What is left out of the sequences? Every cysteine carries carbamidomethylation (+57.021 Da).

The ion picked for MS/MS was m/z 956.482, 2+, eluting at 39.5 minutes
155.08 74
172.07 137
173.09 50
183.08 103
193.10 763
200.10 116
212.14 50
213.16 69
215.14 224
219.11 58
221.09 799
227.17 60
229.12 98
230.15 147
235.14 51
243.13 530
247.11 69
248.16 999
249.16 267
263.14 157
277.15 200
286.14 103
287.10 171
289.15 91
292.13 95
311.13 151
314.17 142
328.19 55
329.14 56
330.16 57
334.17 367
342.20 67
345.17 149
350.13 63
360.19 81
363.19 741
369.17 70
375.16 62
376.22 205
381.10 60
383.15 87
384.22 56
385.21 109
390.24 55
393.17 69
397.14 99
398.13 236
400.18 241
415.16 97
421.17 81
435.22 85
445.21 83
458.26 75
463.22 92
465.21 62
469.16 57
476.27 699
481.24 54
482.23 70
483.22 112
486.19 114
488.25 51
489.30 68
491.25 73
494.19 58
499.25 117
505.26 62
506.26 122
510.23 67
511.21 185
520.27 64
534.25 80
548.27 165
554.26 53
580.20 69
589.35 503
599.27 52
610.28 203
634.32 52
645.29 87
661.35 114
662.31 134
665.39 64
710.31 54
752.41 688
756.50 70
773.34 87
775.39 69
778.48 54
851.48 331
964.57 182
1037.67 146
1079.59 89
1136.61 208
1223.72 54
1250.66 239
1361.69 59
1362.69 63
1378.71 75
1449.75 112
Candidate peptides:
#1 GYLEAQNGDIVYIIDTK | almost certain, 99%
Elemental formula: C86H134N20O29 | Explained intensity: 75% | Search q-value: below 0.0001 | Protein: Alanine--tRNA ligase (alaS, A5FIP9) | Species: Flavobacterium johnsoniae | Order taken from the database: G1-Y2, T16-K17
Annotated peaks:
mz,ion
248.16,y2
221.09,b2
193.10,a2
363.19,y3
476.27,y4
752.41,y6
243.13,int(LE)
589.35,y5
334.17,b3
851.48,y7
249.16,int(YL-CO)
400.18,int(NGDI)
1250.66,y11
215.14,int(LE-CO)
1136.61,y10
376.22,int(IVY)
277.15,int(YL)
964.57,y8
287.10,int(NGD)
263.14,int(VY)
311.13,int(EAQ-H2O)
345.17,y3-H2O
230.15,y2-H2O
314.17,int(LEA)
172.07,int(NG)
662.31,b6
506.26,a5
200.10,int(AQ)
1449.75,y13
385.21,int(GDIV)
286.14,int(GDI)
229.12,int(DI)
415.16,int(QNGD)
463.22,b4
1079.59,y9
645.29,b6-NH3
435.22,a4
445.21,b4-H2O
534.25,b5
458.26,y4-H2O
1378.71,y12
491.25,int(DIVY)
213.16,int(IV)
489.30,int(IVYI)
342.20,int(IID)
1362.69,y12-NH3+i
505.26,int(YIID)
227.17,int(II)
1361.69,y12-NH3
330.16,int(IDT)
329.14,int(EAQ)
390.24,int(YII)
328.19,int(DIV)
634.32,a6
235.14,int(VY-CO)

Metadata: In terms of species, the sample is from Flavobacterium johnsoniae UW101. Sample conditions: strain: UW101; material: soluble fraction; extract: SDS-PAGE gel bands, trypsin digest. Proteolysis was carried out with trypsin. Spectra from Orbitrap Fusion Lumos.